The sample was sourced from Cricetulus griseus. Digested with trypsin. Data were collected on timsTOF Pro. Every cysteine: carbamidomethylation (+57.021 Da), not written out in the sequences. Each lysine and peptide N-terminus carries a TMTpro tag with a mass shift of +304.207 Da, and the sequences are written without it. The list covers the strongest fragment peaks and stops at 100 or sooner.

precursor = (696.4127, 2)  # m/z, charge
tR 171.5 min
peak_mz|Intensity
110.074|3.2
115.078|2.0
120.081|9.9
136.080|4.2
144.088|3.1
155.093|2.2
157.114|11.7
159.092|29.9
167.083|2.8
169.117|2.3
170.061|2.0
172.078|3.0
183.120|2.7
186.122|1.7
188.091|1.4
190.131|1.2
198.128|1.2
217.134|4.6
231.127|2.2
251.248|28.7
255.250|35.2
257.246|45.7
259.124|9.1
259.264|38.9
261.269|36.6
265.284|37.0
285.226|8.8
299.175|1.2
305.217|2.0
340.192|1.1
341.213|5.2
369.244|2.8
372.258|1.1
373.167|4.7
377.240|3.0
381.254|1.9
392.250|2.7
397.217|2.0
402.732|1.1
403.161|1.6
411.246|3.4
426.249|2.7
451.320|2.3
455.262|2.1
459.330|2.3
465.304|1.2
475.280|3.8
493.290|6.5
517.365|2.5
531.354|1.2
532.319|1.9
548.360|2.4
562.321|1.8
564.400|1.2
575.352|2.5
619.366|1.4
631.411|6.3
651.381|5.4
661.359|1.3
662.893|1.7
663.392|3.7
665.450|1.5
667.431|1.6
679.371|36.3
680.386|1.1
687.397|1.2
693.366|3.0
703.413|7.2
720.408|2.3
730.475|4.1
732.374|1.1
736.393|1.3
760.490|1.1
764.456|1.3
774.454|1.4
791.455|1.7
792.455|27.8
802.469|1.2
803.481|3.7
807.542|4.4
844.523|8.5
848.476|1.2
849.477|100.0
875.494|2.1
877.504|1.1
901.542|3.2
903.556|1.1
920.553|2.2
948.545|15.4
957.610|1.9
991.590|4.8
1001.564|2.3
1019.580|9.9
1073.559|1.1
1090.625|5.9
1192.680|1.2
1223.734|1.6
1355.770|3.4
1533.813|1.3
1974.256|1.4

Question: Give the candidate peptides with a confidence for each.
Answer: STWLGVAALGL (prob. 0.99)

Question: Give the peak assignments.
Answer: b5 at 849.477, b3 at 679.371, immonium W at 159.092, b4 at 792.455, b6 at 948.545, b7 at 1019.580, b2 at 493.290, b8 at 1090.625, a3 at 651.381, a7 at 991.590, b2-H2O at 475.280, b7-H2O at 1001.564, a6 at 920.553, b3-H2O at 661.359, a4 at 764.456

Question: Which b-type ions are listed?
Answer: b2, b3, b4, b5, b6, b7 and b8.

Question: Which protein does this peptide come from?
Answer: Mitochondrial amidoxime reducing component 1 (Mtarc1, A0A3L7HJ04), residues 25 to 35; number of other genes with the same peptide: 1.